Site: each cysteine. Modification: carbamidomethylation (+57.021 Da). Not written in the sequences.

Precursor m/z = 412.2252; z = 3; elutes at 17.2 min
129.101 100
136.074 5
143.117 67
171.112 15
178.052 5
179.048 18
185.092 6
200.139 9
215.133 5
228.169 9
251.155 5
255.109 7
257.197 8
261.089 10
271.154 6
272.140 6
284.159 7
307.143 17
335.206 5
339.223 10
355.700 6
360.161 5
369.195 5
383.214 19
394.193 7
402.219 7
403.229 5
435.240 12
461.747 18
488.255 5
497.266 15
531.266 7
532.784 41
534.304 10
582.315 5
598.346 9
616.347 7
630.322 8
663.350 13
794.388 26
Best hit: AVAAKMEVKKC
Assignment confidence: confident, 99%
Other possibilities: nothing close
Modifications: only the fixed ones
Elemental formula: C52H95N15O15S2
Calculated monoisotopic mass: 1233.6573 Da
Matched intensity: 57%
Bond coverage: 10 of 10
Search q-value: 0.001
Protein: Secretoglobin family 1D member 1 (SCGB1D1, O95968)
Location: 55-65
Precursor neutral mass: 1233.654 Da
Residues whose order the peaks leave open: none
Annotated peaks: y1 = 179.048; y2 = 307.143; y3 = 435.240; y4 = 534.304; y5 = 663.350; y6 = 794.388; y7²⁺ = 461.747; y8²⁺ = 497.266; y9²⁺ = 532.784; y10²⁺ = 582.315; b2 = 171.112; y8-H2O²⁺ = 488.255; a2 = 143.117; int. AK = 200.139; int. VK = 228.169; int. KK = 257.197; int. ME = 261.089; int. MEV = 360.161; int. AAKM = 402.219

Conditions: This sample is of Homo sapiens origin. Experimental condition: material: tear fluid; extract: endogenous peptides (10 kDa filtrate). A protease was not used on the sample before the peptides were measured. Mass spectrometer: Orbitrap Eclipse. Fragmentation method: HCD.